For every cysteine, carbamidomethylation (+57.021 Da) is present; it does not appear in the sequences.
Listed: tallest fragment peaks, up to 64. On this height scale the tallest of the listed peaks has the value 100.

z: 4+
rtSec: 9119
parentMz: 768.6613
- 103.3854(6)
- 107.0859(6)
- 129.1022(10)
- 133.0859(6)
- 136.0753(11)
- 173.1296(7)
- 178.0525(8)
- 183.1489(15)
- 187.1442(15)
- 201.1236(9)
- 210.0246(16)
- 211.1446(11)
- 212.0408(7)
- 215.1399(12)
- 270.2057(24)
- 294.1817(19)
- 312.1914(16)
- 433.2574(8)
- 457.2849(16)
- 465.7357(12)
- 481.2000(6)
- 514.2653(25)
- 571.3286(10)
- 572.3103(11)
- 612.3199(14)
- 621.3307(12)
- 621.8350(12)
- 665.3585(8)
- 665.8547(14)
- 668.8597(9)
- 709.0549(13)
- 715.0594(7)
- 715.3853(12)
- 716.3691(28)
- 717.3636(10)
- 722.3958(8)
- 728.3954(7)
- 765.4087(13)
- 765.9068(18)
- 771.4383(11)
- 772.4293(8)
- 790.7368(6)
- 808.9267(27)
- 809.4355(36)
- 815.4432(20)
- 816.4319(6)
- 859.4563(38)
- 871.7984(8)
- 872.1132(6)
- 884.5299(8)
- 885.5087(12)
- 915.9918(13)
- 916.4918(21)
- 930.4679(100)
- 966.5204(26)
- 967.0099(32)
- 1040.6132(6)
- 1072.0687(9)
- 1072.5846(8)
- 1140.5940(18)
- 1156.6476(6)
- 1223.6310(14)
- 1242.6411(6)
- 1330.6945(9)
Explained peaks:
| m/z | ion |
|---|---|
| 930.4679 | b8+ |
| 859.4563 | y17++ |
| 809.4355 | y16++ isotope |
| 716.3691 | b6+ |
| 808.9267 | y16++ |
| 966.5204 | y19++ |
| 514.2653 | b9++ |
| 916.4918 | y18++ isotope |
| 815.4432 | b7+ |
| 294.1817 | int. PLT-H2O |
| 765.9068 | y15++ isotope |
| 1140.5940 | b10+ |
| 457.2849 | y4+ |
| 312.1914 | int. PLT |
| 183.1489 | int. IP-CO |
| 187.1442 | int. LT-CO |
| 1223.6310 | b11-H2O+ |
| 612.3199 | b11-H2O++ |
| 765.4087 | y15++ |
| 915.9918 | y18++ |
| 215.1399 | int. LT |
| 621.8350 | y12++ |
| 465.7357 | b8++ |
| 621.3307 | b11++ |
| 211.1446 | int. IP |
| 136.0753 | immonium Y |
| 771.4383 | y7+ |
| 571.3286 | y5+ |
| 129.1022 | y1-H2O+ |
| 201.1236 | int. SL |
| 668.8597 | b12-H2O++ |
| 665.3585 | y13++ |
| 433.2574 | b3+ |
| 884.5299 | y8+ |
| 728.3954 | b13++ |
| 173.1296 | int. SL-CO |
| 1040.6132 | y10+ |
| 1242.6411 | b24-NH3++ |
Putative IDs: {"YRIPADVDPLTITSSLSSDGVLTVNGPRK": "99%"}
Modified residues: none | Monoisotopic mass: 3070.6299 Da | Mass error: -4.5 ppm | Intensity explained: 72% | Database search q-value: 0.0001 | Source protein: Alpha-crystallin B chain (CRYAB, P02511) | Residues: 122-150 | Protein's organism: Homo sapiens | Residues the ladder does not order: Y1-I3, P4-D6, S15-L16, S18-D19, G20-V21, T23-V24, G26-K29

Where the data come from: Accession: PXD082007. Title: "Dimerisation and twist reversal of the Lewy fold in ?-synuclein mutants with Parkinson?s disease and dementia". The sample material stems from Homo sapiens. Recorded for this sample: material: brain; extract: sarkosyl-insoluble fraction; method: label-free LC-MS/MS, Q Exactive Plus. The enzyme used for digestion was trypsin. MS2 fragmentation method: HCD.